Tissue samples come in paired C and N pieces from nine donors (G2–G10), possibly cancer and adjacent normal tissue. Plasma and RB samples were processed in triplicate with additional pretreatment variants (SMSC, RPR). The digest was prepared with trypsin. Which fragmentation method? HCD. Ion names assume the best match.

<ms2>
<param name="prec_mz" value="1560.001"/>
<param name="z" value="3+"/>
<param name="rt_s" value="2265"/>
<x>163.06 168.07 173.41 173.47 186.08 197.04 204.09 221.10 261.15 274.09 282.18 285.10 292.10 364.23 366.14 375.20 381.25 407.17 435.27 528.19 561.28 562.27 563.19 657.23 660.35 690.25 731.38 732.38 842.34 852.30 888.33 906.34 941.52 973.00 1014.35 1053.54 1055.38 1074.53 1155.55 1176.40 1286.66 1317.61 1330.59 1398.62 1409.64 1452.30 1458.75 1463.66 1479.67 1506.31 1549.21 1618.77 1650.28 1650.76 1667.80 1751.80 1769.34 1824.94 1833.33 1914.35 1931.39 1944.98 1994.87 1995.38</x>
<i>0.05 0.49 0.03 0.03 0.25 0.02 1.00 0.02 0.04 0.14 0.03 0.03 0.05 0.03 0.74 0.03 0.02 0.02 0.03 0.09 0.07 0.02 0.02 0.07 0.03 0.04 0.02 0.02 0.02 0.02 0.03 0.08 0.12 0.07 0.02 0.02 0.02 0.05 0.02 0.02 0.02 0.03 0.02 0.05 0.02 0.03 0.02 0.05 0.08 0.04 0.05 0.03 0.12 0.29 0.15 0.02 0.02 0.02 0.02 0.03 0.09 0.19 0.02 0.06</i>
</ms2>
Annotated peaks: {"204.09": "oxonium HexNAc", "366.14": "oxonium HexHexNAc", "168.07": "oxonium HexNAc-2H2O", "186.08": "oxonium HexNAc-H2O", "941.52": "y9", "528.19": "oxonium Hex2HexNAc", "906.34": "b7", "561.28": "y5", "1995.38": "Y5++ M+1", "261.15": "y3", "888.33": "b7-H2O", "660.35": "y6", "282.18": "int(PIA)", "285.10": "b2", "375.20": "y4", "1994.87": "Y5++", "842.34": "b7-CH4SO", "221.10": "b2-CH4SO", "381.25": "int(VPIA)", "731.38": "y7", "1751.80": "Y2++", "1409.64": "b24-H2O++", "563.19": "b4"}
Sequence: M[+15.9949]HYDQSQPPYYNVTAMNVPIAVWNGGK plus an N-glycan near 1582 Da; its composition is open
Assignment confidence: fairly high
Observed mass: 4676.981 Da